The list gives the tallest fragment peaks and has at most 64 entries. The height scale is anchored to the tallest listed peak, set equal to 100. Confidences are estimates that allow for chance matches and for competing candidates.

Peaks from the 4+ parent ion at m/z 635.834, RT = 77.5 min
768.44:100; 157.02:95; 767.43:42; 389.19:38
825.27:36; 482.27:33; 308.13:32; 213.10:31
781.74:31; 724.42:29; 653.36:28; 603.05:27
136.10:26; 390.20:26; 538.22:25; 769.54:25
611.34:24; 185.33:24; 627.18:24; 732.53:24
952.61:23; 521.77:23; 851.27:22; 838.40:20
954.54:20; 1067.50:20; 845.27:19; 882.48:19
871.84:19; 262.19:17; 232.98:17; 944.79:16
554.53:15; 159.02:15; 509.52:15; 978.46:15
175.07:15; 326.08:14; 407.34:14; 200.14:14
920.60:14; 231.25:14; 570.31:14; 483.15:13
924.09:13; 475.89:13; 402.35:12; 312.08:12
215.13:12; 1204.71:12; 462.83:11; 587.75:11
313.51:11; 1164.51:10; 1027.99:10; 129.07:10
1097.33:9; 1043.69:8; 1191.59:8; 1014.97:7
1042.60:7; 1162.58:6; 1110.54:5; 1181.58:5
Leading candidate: GLHVM[+15.9949]VPDIVQMHIETLEAVHR (98%)
Calculated monoisotopic mass: 2539.3039 Da
Intensity explained: 44%
Backbone bonds with an ion: 14 of 21
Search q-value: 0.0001
Precursor neutral mass: 2539.307 Da
Stretches of unproven order: G1-H3, M5-V6, P7-D8, Q11-M12, H13-I14, A19-V20
Peak assignments: y(1)-18 or y(2)^2 at 157.02; y(1) at 175.07; b(3) at 308.13; y(2) at 312.08; b(4)-18 at 389.19; b(4) at 407.34; y(4) at 482.27; y(4) isotope at 483.15; y(13)^3 at 521.77; y(10)^2 or b(11)^2 at 603.05; y(5) at 611.34; b(6) at 653.36; y(6) at 724.42; y(12)^2 at 732.53; y(13)^2 at 781.74; y(7) at 825.27; y(14)^2 at 838.40; y(16)^2 at 944.79; y(8) at 954.54; b(9) at 978.46; y(9) or y(18)^2 at 1067.50; y(10) at 1204.71

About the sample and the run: The sample comes from Mus musculus. Experimental condition: strain: Swiss; material: brain synaptic membrane fraction; time: postnatal day 15. Proteins were proteolysed with trypsin. Acquired on Orbitrap Fusion with HCD. Fragment m/z values are accurate only to about 0.5.